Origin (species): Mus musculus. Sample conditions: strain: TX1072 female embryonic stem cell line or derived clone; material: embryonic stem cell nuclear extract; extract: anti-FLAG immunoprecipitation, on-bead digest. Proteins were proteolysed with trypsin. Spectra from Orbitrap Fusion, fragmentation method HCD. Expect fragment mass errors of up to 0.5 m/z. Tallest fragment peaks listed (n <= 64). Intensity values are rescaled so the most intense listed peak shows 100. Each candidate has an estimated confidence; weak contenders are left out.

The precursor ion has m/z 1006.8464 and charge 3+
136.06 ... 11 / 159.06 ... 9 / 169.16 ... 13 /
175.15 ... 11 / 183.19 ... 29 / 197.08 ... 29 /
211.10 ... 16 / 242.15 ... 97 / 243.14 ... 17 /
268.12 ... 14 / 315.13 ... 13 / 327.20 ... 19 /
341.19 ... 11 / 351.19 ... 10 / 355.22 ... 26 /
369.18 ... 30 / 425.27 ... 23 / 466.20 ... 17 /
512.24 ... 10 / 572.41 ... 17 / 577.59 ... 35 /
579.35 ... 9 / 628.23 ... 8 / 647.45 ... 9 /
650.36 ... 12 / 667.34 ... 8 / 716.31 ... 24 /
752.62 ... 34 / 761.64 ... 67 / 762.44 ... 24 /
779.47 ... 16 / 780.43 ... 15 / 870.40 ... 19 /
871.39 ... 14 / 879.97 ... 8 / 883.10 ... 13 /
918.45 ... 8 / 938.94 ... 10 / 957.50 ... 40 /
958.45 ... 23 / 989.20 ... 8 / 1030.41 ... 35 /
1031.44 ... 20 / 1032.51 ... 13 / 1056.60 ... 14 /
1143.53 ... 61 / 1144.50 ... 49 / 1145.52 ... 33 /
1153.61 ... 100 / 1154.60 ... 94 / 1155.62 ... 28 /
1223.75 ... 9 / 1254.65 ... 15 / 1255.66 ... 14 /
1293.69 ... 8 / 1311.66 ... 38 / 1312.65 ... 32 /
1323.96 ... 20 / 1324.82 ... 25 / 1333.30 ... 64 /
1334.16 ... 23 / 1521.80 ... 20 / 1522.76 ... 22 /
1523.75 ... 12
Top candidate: AAVIPPMVSCTPCNIPIGTPVSGYALYQR
ID confidence: 0.99
Other candidates: none
Molecular formula: C135H216N34O38S3
Source protein: Nuclear receptor corepressor 1 (Ncor1, Q60974)
Location: 946-974
Residues whose order the peaks leave open: A1-V3, P5-V8, S9-I15, P16-I17, G23-Y24, Y27-Q28
Peaks accounted for: 136.06: Y immonium, 175.15: y_1, 242.15: b_3, 327.20: a_4, 355.22: b_4, 466.20: y_3, 577.59: y_10(2+), 579.35: y_4, 650.36: y_5, 752.62: y_14-H2O(2+), 761.64: y_14(2+), 779.47: b_8, 870.40: y_7, 883.10: b_18(2+), 918.45: y_17-NH3(2+), 957.50: y_8, 958.45: y_8 isotope, 1056.60: y_9, 1153.61: y_10, 1254.65: y_11, 1255.66: y_11 isotope, 1293.69: y_12-H2O, 1311.66: y_12, 1312.65: y_12 isotope, 1521.80: y_14, 1522.76: y_14 isotope